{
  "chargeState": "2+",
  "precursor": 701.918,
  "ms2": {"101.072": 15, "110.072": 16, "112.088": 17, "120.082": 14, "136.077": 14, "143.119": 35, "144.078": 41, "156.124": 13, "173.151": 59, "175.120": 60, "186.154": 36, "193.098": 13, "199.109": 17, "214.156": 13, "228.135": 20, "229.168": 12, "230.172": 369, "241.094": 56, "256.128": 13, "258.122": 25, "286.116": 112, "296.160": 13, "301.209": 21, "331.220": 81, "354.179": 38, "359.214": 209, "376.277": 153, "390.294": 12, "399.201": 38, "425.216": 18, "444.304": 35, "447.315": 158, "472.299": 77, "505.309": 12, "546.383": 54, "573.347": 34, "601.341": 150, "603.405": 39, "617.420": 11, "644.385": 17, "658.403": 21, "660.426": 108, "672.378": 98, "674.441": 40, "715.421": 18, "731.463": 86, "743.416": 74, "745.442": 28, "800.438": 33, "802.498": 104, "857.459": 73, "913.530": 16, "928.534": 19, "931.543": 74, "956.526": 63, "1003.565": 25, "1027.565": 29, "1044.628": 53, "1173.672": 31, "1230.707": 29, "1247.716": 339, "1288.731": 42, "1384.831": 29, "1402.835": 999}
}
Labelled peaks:
- 228.135: GVA internal
- 230.172: tag ion
- 331.220: a1
- 359.214: b1
- 376.277: y1
- 444.304: a2
- 447.315: y2
- 472.299: b2
- 546.383: y3
- 573.347: a3
- 601.341: b3
- 603.405: y4
- 644.385: a4
- 660.426: y5
- 672.378: b4
- 715.421: a5
- 731.463: y6
- 743.416: b5
- 800.438: b6
- 802.498: y7
- 857.459: b7
- 913.530: y8-H2O
- 928.534: a8
- 931.543: y8
- 956.526: b8
- 1027.565: b9
- 1044.628: y9
- 1402.835: precursor
Peptide matches:
1) [TMT6plex]-EIEAAGGVAK[TMT6plex], confident, 99%
Modifications: a TMT 6/10/11-plex tag on the N-terminus and a TMT 6/10/11-plex tag on K10; Calculated mass: 1401.8233 Da; Bonds covered: 9 of 9; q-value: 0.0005; Species: Cupriavidus necator; Neutral mass: 1401.821 Da

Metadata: Derived from Cupriavidus necator H16. Sample conditions: strain: H16; material: cells. Cleavage enzyme: trypsin. The measurements were made on Q Exactive. Where isotope peaks gave a fragment's charge, it was converted to its singly charged m/z.